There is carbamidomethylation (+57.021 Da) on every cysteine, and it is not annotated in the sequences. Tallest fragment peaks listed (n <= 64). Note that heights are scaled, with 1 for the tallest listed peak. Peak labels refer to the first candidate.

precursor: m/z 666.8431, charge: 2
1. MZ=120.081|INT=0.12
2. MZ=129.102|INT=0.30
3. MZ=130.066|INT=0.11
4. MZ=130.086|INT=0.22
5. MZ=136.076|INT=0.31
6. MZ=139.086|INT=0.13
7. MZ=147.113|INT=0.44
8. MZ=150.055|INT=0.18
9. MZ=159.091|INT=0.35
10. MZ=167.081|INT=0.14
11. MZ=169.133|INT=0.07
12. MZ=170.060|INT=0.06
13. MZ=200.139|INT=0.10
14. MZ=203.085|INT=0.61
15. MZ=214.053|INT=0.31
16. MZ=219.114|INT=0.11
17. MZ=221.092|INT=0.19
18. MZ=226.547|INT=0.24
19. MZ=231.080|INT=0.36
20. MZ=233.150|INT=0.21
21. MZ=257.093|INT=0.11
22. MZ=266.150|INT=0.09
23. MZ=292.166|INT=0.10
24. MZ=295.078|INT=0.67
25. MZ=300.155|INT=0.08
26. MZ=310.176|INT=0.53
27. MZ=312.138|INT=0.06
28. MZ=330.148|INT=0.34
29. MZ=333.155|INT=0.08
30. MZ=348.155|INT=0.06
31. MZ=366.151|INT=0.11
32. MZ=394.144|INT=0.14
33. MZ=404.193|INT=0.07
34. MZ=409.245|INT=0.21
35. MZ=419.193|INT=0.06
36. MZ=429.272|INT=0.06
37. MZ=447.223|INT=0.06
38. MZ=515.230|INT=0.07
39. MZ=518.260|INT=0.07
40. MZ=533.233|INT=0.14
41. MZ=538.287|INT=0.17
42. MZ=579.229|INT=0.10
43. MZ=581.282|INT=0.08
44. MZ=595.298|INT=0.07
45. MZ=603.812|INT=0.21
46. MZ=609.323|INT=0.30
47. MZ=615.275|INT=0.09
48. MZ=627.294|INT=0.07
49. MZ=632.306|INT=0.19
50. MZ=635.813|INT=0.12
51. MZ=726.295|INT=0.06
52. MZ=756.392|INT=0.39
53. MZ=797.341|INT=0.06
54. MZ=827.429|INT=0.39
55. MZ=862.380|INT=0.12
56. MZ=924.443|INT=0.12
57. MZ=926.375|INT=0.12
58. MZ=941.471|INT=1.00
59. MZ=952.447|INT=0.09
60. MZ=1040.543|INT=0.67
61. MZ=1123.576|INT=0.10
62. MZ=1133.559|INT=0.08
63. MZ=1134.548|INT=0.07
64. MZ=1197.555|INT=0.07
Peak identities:
ion	m/z
y2 +TL	233.150
y4 +PV	429.272
W immonium	159.091
Hits:
1) WSTGDTKQPVTL (0.45)
2) anything else (0.55)
Precursor neutral mass: 1331.672 Da

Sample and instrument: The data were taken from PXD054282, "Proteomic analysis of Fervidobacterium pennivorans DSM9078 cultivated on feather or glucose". The sample under study is from Fervidobacterium pennivorans DSM 9078. Protease: trypsin. The experiment used Orbitrap Exploris 480 as its mass spectrometer.